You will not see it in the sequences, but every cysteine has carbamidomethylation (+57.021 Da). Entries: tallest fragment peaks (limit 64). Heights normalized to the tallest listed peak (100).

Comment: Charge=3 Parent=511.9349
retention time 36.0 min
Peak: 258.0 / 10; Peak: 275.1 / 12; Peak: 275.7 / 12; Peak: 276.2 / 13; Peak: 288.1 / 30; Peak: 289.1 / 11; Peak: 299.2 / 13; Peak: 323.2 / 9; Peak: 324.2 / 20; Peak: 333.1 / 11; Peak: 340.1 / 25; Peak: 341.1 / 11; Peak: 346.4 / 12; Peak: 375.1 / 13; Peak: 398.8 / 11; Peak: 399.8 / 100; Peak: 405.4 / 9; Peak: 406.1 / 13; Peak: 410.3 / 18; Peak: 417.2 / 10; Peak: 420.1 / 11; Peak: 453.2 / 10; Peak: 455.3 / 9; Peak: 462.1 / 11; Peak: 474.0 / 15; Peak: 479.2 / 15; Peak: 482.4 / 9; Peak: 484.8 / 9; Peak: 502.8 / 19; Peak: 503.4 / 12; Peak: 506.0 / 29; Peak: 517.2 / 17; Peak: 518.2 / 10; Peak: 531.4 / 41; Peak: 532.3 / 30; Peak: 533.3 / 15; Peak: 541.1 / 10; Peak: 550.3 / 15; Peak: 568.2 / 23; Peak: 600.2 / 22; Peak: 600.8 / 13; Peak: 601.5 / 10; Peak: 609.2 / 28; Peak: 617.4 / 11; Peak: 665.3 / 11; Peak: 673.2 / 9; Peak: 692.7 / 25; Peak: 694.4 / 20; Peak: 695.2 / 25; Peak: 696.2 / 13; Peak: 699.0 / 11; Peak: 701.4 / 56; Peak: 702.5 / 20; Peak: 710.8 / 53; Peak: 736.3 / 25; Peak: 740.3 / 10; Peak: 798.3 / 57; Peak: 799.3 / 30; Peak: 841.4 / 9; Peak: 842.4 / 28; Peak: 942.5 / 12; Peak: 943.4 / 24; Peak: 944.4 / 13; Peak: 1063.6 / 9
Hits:
1. PGLAAASPAPPEAQEK (0.90)
Matched intensity: 36%
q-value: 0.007
Organism: Mus musculus
Stretches of unproven order: P1-A5, A6-S7, P11-Q14
Peak annotations: 399.8 y7²⁺ | 798.3 y7 | 701.4 y6 | 799.3 y7+i | 506.0 prec-H2O³⁺ | 736.3 b9 | 568.2 b7 | 694.4 b15²⁺ | 702.5 y6+i | 410.3 b5 | 550.3 b7-H2O | 276.2 y2 | 665.3 b8 | 333.1 b8²⁺ | 417.2 b10²⁺

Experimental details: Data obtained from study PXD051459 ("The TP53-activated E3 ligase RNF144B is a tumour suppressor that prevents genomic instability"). Species of origin: Mus musculus. Conditions of this sample: material: oncogene-expressing (E1A, HRas G12V) mouse embryonic fibroblasts; genotype: Rnf144b knockdown (shRNA); medium: DMEM with 10% FBS. Digested with trypsin. For these measurements the instrument was Orbitrap Eclipse and fragmentation was done by HCD. Fragment masses are of low resolution, good to about 0.5 m/z.